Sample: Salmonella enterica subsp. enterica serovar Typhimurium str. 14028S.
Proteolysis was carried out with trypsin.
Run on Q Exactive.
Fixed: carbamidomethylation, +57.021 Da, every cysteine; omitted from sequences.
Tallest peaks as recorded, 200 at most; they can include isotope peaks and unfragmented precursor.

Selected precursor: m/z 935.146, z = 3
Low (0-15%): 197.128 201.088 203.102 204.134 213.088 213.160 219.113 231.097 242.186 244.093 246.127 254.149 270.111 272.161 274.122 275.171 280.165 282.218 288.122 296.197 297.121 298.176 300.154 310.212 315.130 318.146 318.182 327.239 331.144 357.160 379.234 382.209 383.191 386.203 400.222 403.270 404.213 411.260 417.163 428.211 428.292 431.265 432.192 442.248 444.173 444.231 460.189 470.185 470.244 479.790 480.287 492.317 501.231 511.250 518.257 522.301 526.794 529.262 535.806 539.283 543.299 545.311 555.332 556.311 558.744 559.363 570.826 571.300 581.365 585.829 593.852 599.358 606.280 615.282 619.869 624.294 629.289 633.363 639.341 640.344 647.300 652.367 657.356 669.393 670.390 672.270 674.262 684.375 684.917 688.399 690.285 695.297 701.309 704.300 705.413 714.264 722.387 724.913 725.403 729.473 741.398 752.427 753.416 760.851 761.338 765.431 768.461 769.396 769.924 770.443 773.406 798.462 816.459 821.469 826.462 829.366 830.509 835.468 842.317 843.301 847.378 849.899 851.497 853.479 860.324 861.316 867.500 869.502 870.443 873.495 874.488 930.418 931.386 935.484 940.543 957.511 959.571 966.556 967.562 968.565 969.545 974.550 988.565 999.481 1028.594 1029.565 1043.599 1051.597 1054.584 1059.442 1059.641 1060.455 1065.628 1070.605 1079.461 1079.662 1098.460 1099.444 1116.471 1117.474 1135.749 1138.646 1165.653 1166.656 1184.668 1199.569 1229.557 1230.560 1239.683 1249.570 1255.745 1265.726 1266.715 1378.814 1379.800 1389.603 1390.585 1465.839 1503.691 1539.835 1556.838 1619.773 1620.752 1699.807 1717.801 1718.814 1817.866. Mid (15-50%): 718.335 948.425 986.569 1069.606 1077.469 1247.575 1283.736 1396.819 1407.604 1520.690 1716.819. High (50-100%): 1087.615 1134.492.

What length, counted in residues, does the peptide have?
Peptide length = 26 residues.

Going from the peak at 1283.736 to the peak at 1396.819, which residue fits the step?
The gap comes to 113.083. The residue that fits is leucine or isoleucine (L/I), residue mass 113.084.

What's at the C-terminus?
Lysine, i.e. K.

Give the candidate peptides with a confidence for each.
FAVLKEQGLTPVLCIGETEAENEAGK
Reliability: secure
Lower-ranked matches: none close

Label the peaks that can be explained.
197.128 is internal-PV, 201.088 is internal-EA, 203.102 is internal-ET-CO, 204.134 is y2, 213.088 is internal-ET-H2O, 213.160 is internal-VL, 219.113 is b2, 231.097 is internal-ET, 242.186 is internal-LK, 244.093 is internal-EN, 246.127 is internal-LC-CO, 254.149 is internal-GLT-H2O, 272.161 is internal-GLT, 274.122 is internal-LC, 275.171 is y3, 280.165 is internal-TPV-H2O, 297.121 is internal-EQG-H2O, 298.176 is internal-TPV, 300.154 is internal-IGE, 310.212 is internal-PVL, 315.130 is internal-EQG, 318.182 is b3, 331.144 is internal-CIG, 386.203 is y4-H2O, 400.222 is b7-NH3++, 403.270 is a4, 404.213 is y4, 411.260 is internal-LTPV, 417.163 is internal-GETE, 428.211 is internal-EQGL, 431.265 is b4, 444.173 is internal-EAEN, 444.231 is internal-LCIG, 460.189 is internal-CIGE, 470.244 is internal-PVLC, 501.231 is y5-NH3, 518.257 is y5, 558.744 is y11-H2O++, 559.363 is b5, 615.282 is y12-H2O++, 624.294 is y12++, 629.289 is y6-H2O, 633.363 is b12-H2O++, 640.344 is internal-PVLCIG, 647.300 is y6, 688.399 is b6, 695.297 is y13-H2O++, 701.309 is y7-NH3, 704.300 is y13++, 718.335 is y7, 760.851 is y14++, 769.924 is b14-H2O++, 816.459 is b7, 826.462 is b15-H2O++, 829.366 is y8-H2O, 835.468 is b15++, 847.378 is y8, 849.899 is y16-H2O++, 930.418 is y9-H2O, 948.425 is y9, 969.545 is b9-NH3, 986.569 is b9, 1069.606 is b10-H2O, 1070.605 is b10-H2O isotope, 1077.469 is y10, 1087.615 is b10, 1116.471 is y11-H2O, 1117.474 is y11-H2O isotope, 1134.492 is y11, 1184.668 is b11, 1229.557 is y12-H2O, 1230.560 is y12-H2O isotope, 1247.575 is y12, 1255.745 is a12, 1265.726 is b12-H2O, 1283.736 is b12, 1378.814 is b13-H2O, 1379.800 is b13-NH3, 1389.603 is y13-H2O, 1390.585 is y13-NH3, 1396.819 is b13, 1407.604 is y13, 1520.690 is y14, 1539.835 is b14-NH3, 1556.838 is b14, 1619.773 is y15, 1716.819 is y16, 1817.866 is y17

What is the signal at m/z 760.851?
Assignment for m/z 760.851: y14++, i.e. the last 14 residues (LCIGETEAENEAGK), charge 2+.